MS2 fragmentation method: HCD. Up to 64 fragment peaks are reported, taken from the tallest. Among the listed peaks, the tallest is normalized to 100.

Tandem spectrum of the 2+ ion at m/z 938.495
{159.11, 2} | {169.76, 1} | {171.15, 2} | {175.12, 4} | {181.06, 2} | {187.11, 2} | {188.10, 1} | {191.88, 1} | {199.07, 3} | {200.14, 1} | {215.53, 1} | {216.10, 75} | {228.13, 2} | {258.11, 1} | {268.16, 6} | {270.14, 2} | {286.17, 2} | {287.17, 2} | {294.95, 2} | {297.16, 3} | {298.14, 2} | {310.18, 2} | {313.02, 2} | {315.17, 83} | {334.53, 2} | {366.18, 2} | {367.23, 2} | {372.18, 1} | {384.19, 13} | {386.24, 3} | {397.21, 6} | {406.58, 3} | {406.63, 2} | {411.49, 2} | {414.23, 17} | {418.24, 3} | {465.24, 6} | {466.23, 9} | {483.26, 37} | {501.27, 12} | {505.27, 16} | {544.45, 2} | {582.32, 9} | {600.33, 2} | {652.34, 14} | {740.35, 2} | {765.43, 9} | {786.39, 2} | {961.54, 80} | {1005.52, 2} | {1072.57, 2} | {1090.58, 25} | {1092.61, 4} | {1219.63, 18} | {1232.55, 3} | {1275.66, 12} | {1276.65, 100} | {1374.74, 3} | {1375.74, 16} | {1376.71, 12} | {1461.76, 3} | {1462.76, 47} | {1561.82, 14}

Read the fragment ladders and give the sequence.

Converting the precursor at m/z 938.495 (2+) to neutral mass gives 1874.975 Da.

Series: y; read from: C-terminus; start: water plus a proton (19.018):
y1 175.12: +156.10 = R
y? 418.24: +243.12 = tentatively D + K, or G + W, or R + S, order unknown
y? 505.27: +87.03 = S
y? 652.34: +147.07 = F
y? 765.43: +113.09 = L/I
y? 961.54: +196.11 = tentatively P + V, order unknown
y? 1090.58: +129.04 = E
y? 1219.63: +129.05 = perhaps E
y? 1276.65: +57.02 = G
y? 1375.74: +99.09 = V
y? 1462.76: +87.02 = S
y? 1561.82: +99.06 = V
Difference between MH+ and the last y ion: 314.16 = tentatively K + W, order unknown

Reading the b ions from the N-terminus, with a proton (1.007) as the start:
b2 216.10: +215.09 = tentatively N + T, or Q + S, order unknown
b3 315.17: +99.07 = V
b4 414.23: +99.06 = V
b5 501.27: +87.04 = S
b6 600.33: +99.06 = V
b? 786.39: +186.06 = tentatively W, or A + D, or E + G, order unknown

Combined: [215.09]VVSVG[129.05]E[196.11]LFS[243.12]R. These steps give only the mass of each gap. Each L may be isoleucine.

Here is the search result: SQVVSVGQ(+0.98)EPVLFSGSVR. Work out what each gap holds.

Gap 215.09 -> SQ (215.091)
Gap 129.05 -> Q(+0.98) (129.043)
Gap 196.11 -> PV (196.121)
Gap 243.12 -> GSV (243.122)
Calculated mass 1874.974 Da; observed 1874.975 Da.

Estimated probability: 99%
Fragment ions: 159.11 -> int. VS-CO, 175.12 -> y1, 187.11 -> int. VS, 188.10 -> a2, 199.07 -> b2-NH3, 200.14 -> int. QV-CO, 216.10 -> b2, 228.13 -> int. QV, 268.16 -> int. VVS-H2O, 286.17 -> int. VVS, 287.17 -> a3, 297.16 -> b3-H2O, 298.14 -> b3-NH3, 315.17 -> b3, 386.24 -> a4, 397.21 -> b4-NH3, 414.23 -> b4, 418.24 -> y4, 483.26 -> b5-H2O, 501.27 -> b5, 505.27 -> y5, 582.32 -> b6-H2O, 600.33 -> b6, 652.34 -> y6, 765.43 -> y7, 786.39 -> b8, 961.54 -> y9, 1072.57 -> y10-H2O, 1090.58 -> y10, 1219.63 -> y11, 1276.65 -> y12, 1375.74 -> y13, 1462.76 -> y14, 1561.82 -> y15